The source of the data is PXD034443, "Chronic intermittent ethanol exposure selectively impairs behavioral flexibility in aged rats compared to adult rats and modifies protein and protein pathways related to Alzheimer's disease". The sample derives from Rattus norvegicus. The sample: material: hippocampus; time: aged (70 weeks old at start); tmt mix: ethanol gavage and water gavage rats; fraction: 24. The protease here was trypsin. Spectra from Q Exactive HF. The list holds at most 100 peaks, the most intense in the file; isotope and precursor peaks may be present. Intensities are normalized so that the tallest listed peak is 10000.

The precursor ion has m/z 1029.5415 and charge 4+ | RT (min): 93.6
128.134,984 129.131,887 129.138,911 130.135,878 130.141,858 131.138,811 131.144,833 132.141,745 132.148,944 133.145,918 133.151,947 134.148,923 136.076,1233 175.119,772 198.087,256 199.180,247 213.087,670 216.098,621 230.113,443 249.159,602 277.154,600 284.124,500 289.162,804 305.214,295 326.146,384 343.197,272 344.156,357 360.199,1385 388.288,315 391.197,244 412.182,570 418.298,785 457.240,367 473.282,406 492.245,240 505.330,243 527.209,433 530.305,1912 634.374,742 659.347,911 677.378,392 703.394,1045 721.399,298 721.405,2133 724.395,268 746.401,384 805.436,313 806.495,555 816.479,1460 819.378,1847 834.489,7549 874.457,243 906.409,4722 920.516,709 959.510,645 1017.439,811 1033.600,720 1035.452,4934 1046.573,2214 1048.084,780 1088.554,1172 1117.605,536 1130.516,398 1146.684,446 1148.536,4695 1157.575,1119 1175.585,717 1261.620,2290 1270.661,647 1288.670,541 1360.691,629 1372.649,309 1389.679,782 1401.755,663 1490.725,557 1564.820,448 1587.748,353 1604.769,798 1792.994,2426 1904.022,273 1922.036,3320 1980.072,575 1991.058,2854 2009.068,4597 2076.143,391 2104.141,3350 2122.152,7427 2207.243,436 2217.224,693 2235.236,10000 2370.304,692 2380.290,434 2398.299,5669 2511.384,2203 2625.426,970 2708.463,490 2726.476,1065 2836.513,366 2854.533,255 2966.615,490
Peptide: (+304.21)-LSESLPDAQDK(+304.21)ESIIYINTQLLESC(+57.02)EGLANR
Estimated confidence: confident, 99%
Bonds covered: 28 of 30
Protein match: Tyrosine-protein kinase Mer (Mertk, P57097)
Measured neutral mass: 4114.137 Da
Order not shown by the fragments: P6-D7, Q9-D10
What each peak is: 128.134 [tag reporter], 129.131 [tag reporter], 129.138 [tag reporter], 130.135 [tag reporter], 130.141 [tag reporter], 131.138 [tag reporter], 131.144 [tag reporter], 132.141 [tag reporter], 132.148 [tag reporter], 133.145 [tag reporter], 133.151 [tag reporter], 134.148 [tag reporter], 136.076 [Y immonium], 175.119 [y1], 198.087 [NT-H2O internal], 213.087 [PD internal], 216.098 [NT internal], 230.113 [TQ internal], 249.159 [IY-CO internal], 277.154 [IY internal], 284.124 [PDA internal], 289.162 [y2], 305.214 [cleaved tag], 326.146 [NTQ-H2O internal], 343.197 [TQL internal], 344.156 [NTQ internal], 360.199 [y3], 391.197 [YIN internal], 412.182 [PDAQ internal], 418.298 [b1], 457.240 [INTQ internal], 473.282 [y4], 492.245 [YINT internal], 505.330 [b2], 527.209 [PDAQD internal], 530.305 [y5], 634.374 [b3], 659.347 [y6], 677.378 [DK(+304.21)E internal], 703.394 [b4-H2O], 721.405 [b4], 805.436 [QDK(+304.21)E internal], 806.495 [a5], 816.479 [b5-H2O], 819.378 [y7], 834.489 [b5], 906.409 [y8], 959.510 [PDAQDK(+304.21) internal], 1017.439 [y9-H2O], 1035.452 [y9], 1046.573 [b7], 1088.554 [y19-H2O++], 1117.605 [b8], 1130.516 [y10-H2O], 1148.536 [y10], 1261.620 [y11], 1360.691 [b10], 1372.649 [y12-NH3], 1389.679 [y12], 1490.725 [y13], 1587.748 [y14-NH3], 1604.769 [y14], 1792.994 [b11], 1904.022 [b12-H2O], 1922.036 [b12], 1991.058 [b13-H2O], 2009.068 [b13], 2104.141 [b14-H2O], 2122.152 [b14], 2207.243 [a15], 2217.224 [b15-H2O], 2235.236 [b15], 2370.304 [a16], 2380.290 [b16-H2O], 2398.299 [b16], 2511.384 [b17], 2625.426 [b18], 2708.463 [b19-H2O], 2726.476 [b19], 2836.513 [b20-H2O], 2854.533 [b20]